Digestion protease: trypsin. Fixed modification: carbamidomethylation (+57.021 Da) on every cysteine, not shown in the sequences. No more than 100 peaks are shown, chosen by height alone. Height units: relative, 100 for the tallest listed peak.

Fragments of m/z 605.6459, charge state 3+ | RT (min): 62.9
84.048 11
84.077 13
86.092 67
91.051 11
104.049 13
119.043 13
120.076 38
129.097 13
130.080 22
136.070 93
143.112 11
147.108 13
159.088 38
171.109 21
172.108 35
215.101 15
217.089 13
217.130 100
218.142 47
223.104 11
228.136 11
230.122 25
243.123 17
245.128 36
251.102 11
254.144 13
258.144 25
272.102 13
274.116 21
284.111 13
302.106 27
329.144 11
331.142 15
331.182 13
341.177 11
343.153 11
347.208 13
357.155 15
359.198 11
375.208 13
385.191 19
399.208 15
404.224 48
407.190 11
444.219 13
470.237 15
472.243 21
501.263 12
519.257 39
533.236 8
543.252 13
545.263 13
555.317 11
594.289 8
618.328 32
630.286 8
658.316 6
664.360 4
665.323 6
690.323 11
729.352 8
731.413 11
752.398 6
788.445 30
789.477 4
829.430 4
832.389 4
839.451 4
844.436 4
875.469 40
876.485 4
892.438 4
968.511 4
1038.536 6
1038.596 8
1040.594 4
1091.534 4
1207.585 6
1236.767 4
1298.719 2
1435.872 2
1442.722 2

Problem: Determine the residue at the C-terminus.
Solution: The residue is lysine (K).

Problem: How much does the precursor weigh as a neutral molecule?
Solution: Result 1813.916 Da; calc: (m/z − 1.00728) × 3.

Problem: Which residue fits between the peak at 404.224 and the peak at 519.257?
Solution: A residue mass of 115.027, that of aspartate (D), matches the observed gap of 115.033.

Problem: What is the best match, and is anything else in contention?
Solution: MIIGGFSAYSGIVDWAK [99%]

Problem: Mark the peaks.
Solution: 104.049 -> a1, 147.108 -> y1, 217.130 -> a2, 218.142 -> y2, 228.136 -> IGG internal, 245.128 -> b2, 258.144 -> SGI internal, 375.208 -> IGGF internal, 404.224 -> y3, 472.243 -> b5, 501.263 -> y4-H2O, 519.257 -> y4, 618.328 -> y5, 729.352 -> y14 2+, 731.413 -> y6, 788.445 -> y7, 875.469 -> y8, 876.485 -> y8 isotope, 1038.536 -> y9, 1091.534 -> y10-H2O

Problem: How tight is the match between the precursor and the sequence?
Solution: With a calculated m/z of 605.6430, the error comes to +4.7 ppm.

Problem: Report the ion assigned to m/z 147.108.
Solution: mz=147.108; ion=y1; description=the last residue (K), charge 1+

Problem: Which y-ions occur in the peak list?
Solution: y1, y2, y3, y4, y5, y6, y7, y8, y9 and y14.